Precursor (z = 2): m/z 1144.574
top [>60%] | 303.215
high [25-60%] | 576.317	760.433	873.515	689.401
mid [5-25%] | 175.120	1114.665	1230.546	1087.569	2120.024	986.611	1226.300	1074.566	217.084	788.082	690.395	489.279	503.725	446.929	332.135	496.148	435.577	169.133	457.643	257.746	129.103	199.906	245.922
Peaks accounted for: 175.120 is y1 +R, 303.215 is y2 +K, 489.279 is y4 +AD, 576.317 is y5 +S, 689.401 is y6 +L, 760.433 is y7 +A, 873.515 is y8 +L, 986.611 is y9 +I, 1114.665 is y10 +Q, 217.084 is b2 +DT
Peptide matches:
1) DTNDEETIQQQILALSADKR 99%
Elemental formula: C94H158N28O38
Calculated mass: 2287.1292 Da
Backbone bonds with an ion: 10 of 19

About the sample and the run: This one is from Homo sapiens. Ions fragmented via HCD.